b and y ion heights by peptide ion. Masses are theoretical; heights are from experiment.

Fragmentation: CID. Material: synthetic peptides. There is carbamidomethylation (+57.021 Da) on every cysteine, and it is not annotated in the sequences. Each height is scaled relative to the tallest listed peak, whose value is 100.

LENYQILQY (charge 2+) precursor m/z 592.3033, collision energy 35
[182.081 100] [y1]
[243.134 2] [b2]
[310.140 9] [y2]
[357.177 2] [b3]
[423.224 24] [y3]
[520.240 6] [b4]
[536.308 16] [y4]
[648.299 18] [b5]
[664.366 6] [y5]
[761.383 34] [b6]
[827.430 2] [y6]
[874.467 15] [b7]
[941.473 1] [y7]
[1070.515 1] [y8]

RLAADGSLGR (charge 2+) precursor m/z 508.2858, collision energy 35
[175.119 4] [y1]
[232.140 1] [y2]
[245.143 1] [y5^2+]
[264.150 1] [b5^2+]
[270.192 1] [b2]
[292.661 1] [b6^2+]
[302.656 1] [y6^2+]
[336.177 1] [b7^2+]
[338.175 1] [y7^2+]
[341.230 2] [b3]
[345.224 1] [y3]
[412.267 5] [b4]
[421.230 1] [b9^2+]
[430.235 3] [y9^2+]
[432.257 2] [y4]
[489.278 100] [y5]
[527.294 84] [b5]
[584.315 2] [b6]
[604.305 5] [y6]
[671.347 7] [b7]
[675.342 4] [y7]
[746.379 9] [y8]
[784.431 10] [b8]
[841.453 11] [b9]
[859.463 16] [y9]

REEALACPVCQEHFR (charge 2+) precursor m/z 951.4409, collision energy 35
[286.151 11] [b2]
[322.187 8] [y2]
[415.194 29] [b3]
[415.695 29] [b7^2+]
[459.246 84] [y3]
[464.221 3] [b8^2+]
[486.231 11] [b4]
[488.227 3] [y7^2+]
[513.755 5] [b9^2+]
[536.753 1] [y8^2+]
[588.289 20] [y4]
[599.315 18] [b5]
[670.352 30] [b6]
[708.829 6] [y11^2+]
[716.347 16] [y5]
[722.321 27] [b12^2+]
[744.348 4] [y12^2+]
[830.383 58] [b7]
[864.385 35] [b14^2+]
[873.390 11] [y14^2+]
[876.378 63] [y6]
[927.435 5] [b8]
[1026.504 30] [b9]
[1072.499 100] [y8]
[1186.534 11] [b10]
[1232.530 44] [y9]
[1303.567 28] [y10]
[1314.593 29] [b11]
[1416.651 20] [y11]
[1443.635 89] [b12]
[1487.688 71] [y12]
[1580.694 18] [b13]
[1616.731 19] [y13]
[1727.763 33] [b14]
[1745.773 14] [y14]

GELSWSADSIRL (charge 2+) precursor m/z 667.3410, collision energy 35
[288.203 24] [y2]
[300.155 9] [b3]
[381.211 1] [y7^2+]
[387.187 22] [b4]
[401.287 10] [y3]
[474.251 5] [y8^2+]
[488.319 29] [y4]
[517.767 7] [y9^2+]
[573.267 30] [b5]
[574.309 44] [y10^2+]
[601.794 100] [b11^2+]
[603.346 42] [y5]
[638.830 11] [y11^2+]
[674.383 26] [y6]
[731.336 8] [b7]
[761.415 98] [y7]
[846.363 3] [b8]
[933.395 5] [b9]
[947.495 41] [y8]
[1034.526 36] [y9]
[1046.479 10] [b10]
[1147.611 5] [y10]
[1202.580 2] [b11]

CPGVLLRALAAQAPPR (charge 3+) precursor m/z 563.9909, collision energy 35
[175.119 4] [y1]
[185.116 7] [y3^2+]
[258.091 7] [b2]
[272.172 7] [y2]
[315.112 13] [b3]
[320.182 4] [y6^2+]
[355.701 5] [y7^2+]
[369.224 49] [y3]
[398.729 7] [b7^2+]
[412.243 4] [y8^2+]
[414.181 20] [b4]
[434.247 17] [b8^2+]
[440.262 41] [y4]
[490.789 28] [b9^2+]
[526.308 66] [b10^2+]
[527.265 55] [b5]
[561.826 1] [b11^2+]
[568.320 8] [y5]
[582.354 31] [y11^2+]
[625.856 42] [b12^2+]
[638.896 60] [y12^2+]
[639.357 66] [y6]
[640.349 23] [b6]
[661.374 48] [b13^2+]
[688.430 30] [y13^2+]
[710.394 35] [y7]
[716.941 91] [y14^2+]
[758.427 4] [b15^2+]
[765.467 90] [y15^2+]
[796.450 14] [b7]
[823.478 4] [y8]
[867.487 8] [b8]
[894.516 100] [y9]
[980.571 12] [b9]
[1050.617 1] [y10]
[1051.608 3] [b10]
[1122.645 3] [b11]
[1163.701 1] [y11]
[1250.704 1] [b12]
[1321.741 1] [b13]

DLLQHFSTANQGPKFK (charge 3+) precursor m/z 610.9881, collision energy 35
[229.118 16] [b2]
[260.168 1] [y4^2+]
[288.679 1] [y5^2+]
[294.181 6] [y2]
[304.164 1] [b5^2+]
[342.202 7] [b3]
[352.708 1] [y6^2+]
[377.698 1] [b6^2+]
[409.730 5] [y7^2+]
[421.214 1] [b7^2+]
[422.276 1] [y3]
[445.248 6] [y8^2+]
[470.261 2] [b4]
[471.738 1] [b8^2+]
[495.772 3] [y9^2+]
[507.256 2] [b9^2+]
[519.329 10] [y4]
[539.288 10] [y10^2+]
[564.278 4] [b10^2+]
[576.350 34] [y5]
[607.320 1] [b5]
[612.822 1] [y11^2+]
[628.307 4] [b11^2+]
[656.818 4] [b12^2+]
[681.352 79] [y12^2+]
[704.409 6] [y6]
[705.344 4] [b13^2+]
[745.381 44] [y13^2+]
[754.388 6] [b6]
[769.392 3] [b14^2+]
[801.923 100] [y14^2+]
[818.452 14] [y7]
[841.420 5] [b7]
[842.926 9] [b15^2+]
[858.465 1] [y15^2+]
[889.489 5] [y8]
[942.468 4] [b8]
[990.537 3] [y9]
[1013.505 6] [b9]
[1077.569 4] [y10]
[1127.548 3] [b10]
[1224.637 2] [y11]
[1255.607 1] [b11]
[1312.628 1] [b12]
[1361.696 1] [y12]
[1409.681 1] [b13]

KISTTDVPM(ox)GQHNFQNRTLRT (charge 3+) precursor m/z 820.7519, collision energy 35
[242.186 2] [b2]
[266.160 1] [b5^2+]
[276.167 1] [y2]
[329.218 1] [b3]
[373.208 1] [b7^2+]
[380.725 2] [y6^2+]
[389.251 2] [y3]
[430.266 2] [b4]
[490.298 1] [y4]
[495.252 2] [b9^2+]
[518.288 1] [y8^2+]
[531.314 9] [b5]
[575.310 3] [y9^2+]
[643.839 4] [y10^2+]
[646.341 18] [b6]
[646.399 18] [y5]
[656.322 10] [b12^2+]
[707.869 13] [y11^2+]
[713.343 26] [b13^2+]
[736.379 9] [y12^2+]
[745.409 22] [b7]
[809.897 11] [y13^2+]
[842.462 3] [b8]
[850.907 3] [b15^2+]
[858.423 41] [y14^2+]
[888.501 1] [y7]
[907.928 47] [b16^2+]
[907.958 47] [y15^2+]
[965.471 11] [y16^2+]
[989.497 1] [b9]
[1015.995 18] [y17^2+]
[1035.569 1] [y8]
[1036.503 2] [b18^2+]
[1046.519 3] [b10]
[1066.519 15] [y18^2+]
[1093.045 7] [b19^2+]
[1110.035 100] [y19^2+]
[1149.612 3] [y9]
[1166.577 38] [y20^2+]
[1174.577 2] [b11]
[1286.671 1] [y10]
[1311.636 1] [b12]
[1425.679 1] [b13]
[1471.751 1] [y12]

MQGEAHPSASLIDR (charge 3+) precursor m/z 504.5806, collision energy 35
[175.119 1] [y1]
[202.119 1] [y3^2+]
[258.661 1] [y4^2+]
[260.106 13] [b2]
[290.146 1] [y2]
[302.177 1] [y5^2+]
[317.128 1] [b3]
[327.637 1] [b6^2+]
[337.695 1] [y6^2+]
[376.163 1] [b7^2+]
[381.211 1] [y7^2+]
[403.230 2] [y3]
[419.679 1] [b8^2+]
[446.170 2] [b4]
[455.198 6] [b9^2+]
[498.267 1] [y9^2+]
[498.714 1] [b10^2+]
[516.314 1] [y4]
[517.208 1] [b5]
[533.786 5] [y10^2+]
[555.256 1] [b11^2+]
[598.307 3] [y11^2+]
[603.346 2] [y5]
[611.798 1] [b12^2+]
[626.818 100] [y12^2+]
[654.266 7] [b6]
[669.311 2] [b13^2+]
[674.383 3] [y6]
[690.847 29] [y13^2+]
[751.319 1] [b7]
[761.415 1] [y7]
[838.351 1] [b8]
[858.468 9] [y8]
[909.388 1] [b9]
[995.527 1] [y9]
[996.420 1] [b10]
[1066.564 1] [y10]
[1109.504 1] [b11]

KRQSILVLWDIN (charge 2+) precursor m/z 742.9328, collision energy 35
[246.145 3] [y2]
[285.203 5] [b2]
[361.172 2] [y3]
[413.262 4] [b3]
[413.269 4] [b7^2+]
[469.811 7] [b8^2+]
[500.294 8] [b4]
[547.251 60] [y4]
[562.851 8] [b9^2+]
[613.378 13] [b5]
[620.364 70] [b10^2+]
[660.335 15] [y5]
[676.906 100] [b11^2+]
[726.462 25] [b6]
[759.404 2] [y6]
[825.531 40] [b7]
[872.488 3] [y7]
[938.615 68] [b8]
[985.572 1] [y8]
[1072.604 3] [y9]
[1124.694 12] [b9]
[1200.662 1] [y10]
[1239.721 10] [b10]
[1352.805 2] [b11]
[1356.763 3] [y11]

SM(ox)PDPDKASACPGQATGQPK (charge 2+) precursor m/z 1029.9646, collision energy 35
[332.127 1] [b3]
[429.246 2] [y4]
[447.154 2] [b4]
[530.293 3] [y5]
[544.207 1] [b5]
[588.737 1] [b11^2+]
[601.285 6] [y12^2+]
[601.330 6] [y6]
[637.263 1] [b12^2+]
[659.234 2] [b6]
[700.851 11] [y14^2+]
[729.389 1] [y7]
[758.365 1] [y15^2+]
[786.410 1] [y8]
[787.329 5] [b7]
[806.891 100] [y16^2+]
[844.356 1] [b17^2+]
[858.366 4] [b8]
[883.463 30] [y9]
[908.385 2] [b18^2+]
[945.398 3] [b9]
[986.449 4] [y19^2+]
[1016.435 4] [b10]
[1043.494 11] [y10]
[1114.531 9] [y11]
[1176.466 6] [b11]
[1201.563 20] [y12]
[1272.600 18] [y13]
[1273.519 9] [b12]
[1400.695 8] [y14]
[1458.599 2] [b14]
[1515.722 1] [y15]
[1529.636 2] [b15]
[1612.775 9] [y16]
[1630.684 1] [b16]
[1727.802 1] [y17]
[1815.764 3] [b18]
[1824.854 2] [y18]

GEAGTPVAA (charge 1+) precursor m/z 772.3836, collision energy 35
[258.108 1] [b3]
[260.160 1] [y3]
[315.130 1] [b4]
[357.213 100] [y4]
[416.178 5] [b5]
[458.261 3] [y5]
[513.230 1] [b6]
[515.282 5] [y6]
[586.320 17] [y7]
[612.299 39] [b7]
[683.336 58] [b8]
[715.362 1] [y8]

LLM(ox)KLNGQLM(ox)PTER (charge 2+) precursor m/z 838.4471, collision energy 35
[304.162 1] [y2]
[374.211 7] [b3]
[405.209 2] [y3]
[474.234 2] [y8^2+]
[502.262 100] [y4]
[502.306 100] [b4]
[514.302 1] [b9^2+]
[531.256 3] [y9^2+]
[587.798 2] [y10^2+]
[587.820 2] [b10^2+]
[615.390 19] [b5]
[636.346 2] [b11^2+]
[649.297 31] [y5]
[651.845 15] [y11^2+]
[725.363 41] [y12^2+]
[729.433 18] [b6]
[751.391 4] [b13^2+]
[762.381 21] [y6]
[781.905 3] [y13^2+]
[786.454 8] [b7]
[890.440 8] [y7]
[914.513 8] [b8]
[947.461 33] [y8]
[1027.597 14] [b9]
[1061.504 72] [y9]
[1174.589 76] [y10]
[1174.632 76] [b10]
[1271.685 1] [b11]
[1302.683 15] [y11]
[1372.733 1] [b12]
[1449.719 2] [y12]
[1501.775 10] [b13]

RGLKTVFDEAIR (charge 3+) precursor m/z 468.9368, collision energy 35
[175.119 9] [y1]
[214.130 1] [b2]
[228.158 1] [b4^2+]
[278.682 5] [b5^2+]
[288.203 6] [y2]
[302.158 5] [y5^2+]
[327.214 10] [b3]
[328.216 21] [b6^2+]
[359.240 23] [y3]
[375.693 10] [y6^2+]
[401.750 7] [b7^2+]
[425.227 3] [y7^2+]
[455.309 100] [b4]
[459.264 27] [b8^2+]
[488.283 54] [y4]
[523.785 3] [b9^2+]
[556.357 10] [b5]
[559.304 4] [b10^2+]
[596.340 3] [y10^2+]
[603.310 78] [y5]
[615.846 4] [b11^2+]
[624.851 4] [y11^2+]
[655.425 11] [b6]
[750.378 94] [y6]
[802.493 1] [b7]
[849.446 12] [y7]
[917.520 1] [b8]
[950.494 3] [y8]
[1046.563 1] [b9]
[1078.589 1] [y9]
[1117.600 1] [b10]

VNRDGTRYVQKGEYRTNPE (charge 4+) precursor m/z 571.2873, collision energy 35
[214.119 1] [b2]
[243.127 1] [b4^2+]
[245.113 57] [y2]
[267.144 1] [b7^3+]
[321.498 1] [b8^3+]
[322.162 1] [b6^2+]
[354.521 1] [b9^3+]
[359.156 2] [y3]
[365.181 1] [y9^3+]
[370.220 3] [b3]
[390.188 1] [y6^2+]
[397.207 2] [b10^3+]
[400.212 10] [b7^2+]
[454.709 2] [y7^2+]
[460.204 2] [y4]
[481.744 7] [b8^2+]
[483.220 6] [y8^2+]
[485.247 100] [b4]
[495.244 3] [y12^3+]
[501.927 23] [b13^3+]
[542.268 3] [b5]
[547.267 14] [y9^2+]
[547.278 14] [y13^3+]
[556.281 6] [b14^3+]
[608.315 18] [b15^3+]
[611.297 1] [y10^2+]
[616.305 7] [y5]
[638.310 3] [y16^3+]
[641.998 8] [b16^3+]
[643.316 3] [b6]
[659.355 60] [b11^2+]
[687.865 3] [b12^2+]
[690.344 2] [y17^3+]
[712.363 6] [b18^3+]
[728.358 4] [y18^3+]
[742.362 7] [y12^2+]
[752.387 15] [b13^2+]
[779.368 27] [y6]
[799.417 1] [b7]
[820.413 1] [y13^2+]
[870.937 1] [y14^2+]
[899.448 1] [y15^2+]
[908.411 10] [y7]
[962.480 1] [b8]
[962.493 1] [b16^2+]
[965.432 28] [y8]
[1019.514 1] [b17^2+]
[1061.549 1] [b9]
[1068.041 1] [b18^2+]
[1093.527 2] [y9]
[1221.586 1] [y10]